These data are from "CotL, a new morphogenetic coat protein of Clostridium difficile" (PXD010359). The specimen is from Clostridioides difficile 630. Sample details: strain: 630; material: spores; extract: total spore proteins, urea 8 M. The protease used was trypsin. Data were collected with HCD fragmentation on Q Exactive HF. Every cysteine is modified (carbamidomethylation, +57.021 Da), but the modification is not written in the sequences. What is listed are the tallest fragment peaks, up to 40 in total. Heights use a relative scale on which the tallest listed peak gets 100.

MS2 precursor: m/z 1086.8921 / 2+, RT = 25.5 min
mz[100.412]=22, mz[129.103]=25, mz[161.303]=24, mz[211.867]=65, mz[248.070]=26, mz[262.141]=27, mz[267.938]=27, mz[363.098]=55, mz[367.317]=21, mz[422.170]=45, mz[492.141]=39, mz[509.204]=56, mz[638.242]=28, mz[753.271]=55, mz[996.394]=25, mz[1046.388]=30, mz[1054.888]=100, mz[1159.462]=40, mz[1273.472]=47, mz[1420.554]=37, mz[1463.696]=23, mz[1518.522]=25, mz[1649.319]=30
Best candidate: SCDEM(+15.99)NFNYDKDESCDK
Match confidence: 99%
Other candidates: none
Modified residues: oxidation on M5
Calculated mass: 2171.7718 Da
Mass error: -1.0 ppm
Share of listed intensity explained: 67%
Bonds covered: 11 of 16
Protein: Peroxiredoxin (cotE, Q18BV5)
Location: 297-313
Precursor neutral mass: 2171.770 Da
Order not fixed by the main ion series: S1-C2, M5-N6, F7-N8, D10-K11, D16-K17
Peak identities: [(129.103, "y1-H2O"), (248.070, "b2"), (262.141, "y2"), (363.098, "b3"), (422.170, "y3"), (492.141, "b4"), (509.204, "y4"), (638.242, "y5"), (753.271, "y6"), (996.394, "y8"), (1054.888, "parent-CH4SO++"), (1159.462, "y9"), (1420.554, "y11"), (1518.522, "b12-NH3")]